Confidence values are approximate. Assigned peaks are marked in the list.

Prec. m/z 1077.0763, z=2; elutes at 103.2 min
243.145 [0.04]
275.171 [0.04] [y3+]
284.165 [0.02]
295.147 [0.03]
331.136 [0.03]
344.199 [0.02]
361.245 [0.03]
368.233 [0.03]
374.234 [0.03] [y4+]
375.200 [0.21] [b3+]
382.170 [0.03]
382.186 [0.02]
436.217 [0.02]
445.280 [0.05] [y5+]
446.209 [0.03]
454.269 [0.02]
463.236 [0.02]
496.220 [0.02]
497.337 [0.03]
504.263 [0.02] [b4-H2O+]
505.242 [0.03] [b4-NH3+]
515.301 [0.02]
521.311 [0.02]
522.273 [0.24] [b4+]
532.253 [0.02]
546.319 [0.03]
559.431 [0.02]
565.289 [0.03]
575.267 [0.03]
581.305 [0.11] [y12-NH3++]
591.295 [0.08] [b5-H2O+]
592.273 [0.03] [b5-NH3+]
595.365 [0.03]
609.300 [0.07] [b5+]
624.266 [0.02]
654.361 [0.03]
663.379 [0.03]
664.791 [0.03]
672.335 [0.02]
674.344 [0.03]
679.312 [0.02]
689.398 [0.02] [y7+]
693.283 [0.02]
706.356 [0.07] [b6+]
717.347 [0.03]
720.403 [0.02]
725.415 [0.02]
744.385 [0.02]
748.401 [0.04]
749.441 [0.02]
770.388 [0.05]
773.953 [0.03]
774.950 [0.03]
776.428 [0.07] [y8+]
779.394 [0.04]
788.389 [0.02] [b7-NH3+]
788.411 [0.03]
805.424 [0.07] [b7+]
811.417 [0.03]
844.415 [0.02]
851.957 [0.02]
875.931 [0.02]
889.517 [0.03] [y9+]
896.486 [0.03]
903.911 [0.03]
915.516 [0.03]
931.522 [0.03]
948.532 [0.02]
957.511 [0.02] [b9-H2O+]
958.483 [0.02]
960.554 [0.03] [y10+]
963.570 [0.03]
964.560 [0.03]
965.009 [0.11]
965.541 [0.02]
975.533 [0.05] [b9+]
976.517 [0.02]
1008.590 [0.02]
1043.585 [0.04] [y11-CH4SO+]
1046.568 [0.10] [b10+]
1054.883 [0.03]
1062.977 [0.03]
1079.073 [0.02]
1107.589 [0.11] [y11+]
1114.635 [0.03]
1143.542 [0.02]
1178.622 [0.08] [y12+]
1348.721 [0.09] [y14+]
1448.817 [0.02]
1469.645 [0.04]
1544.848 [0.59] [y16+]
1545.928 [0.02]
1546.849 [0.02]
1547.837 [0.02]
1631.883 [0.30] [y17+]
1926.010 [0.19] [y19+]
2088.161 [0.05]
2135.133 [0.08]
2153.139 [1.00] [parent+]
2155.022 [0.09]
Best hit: NIFFSPVGIAM(ox)ALSMLAVGAK
How sure: 99%
Elemental formula: C99H161N23O26S2 | Calculated monoisotopic mass: 2152.1425 Da | Error: -2.0 ppm | Share of listed intensity explained: 65% | Order taken from the database: N1-I2, G8-I9, M15-L16, G19-K21

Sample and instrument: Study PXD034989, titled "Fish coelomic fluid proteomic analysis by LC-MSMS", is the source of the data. Cleavage enzyme: trypsin. Acquisition instrument: timsTOF Pro.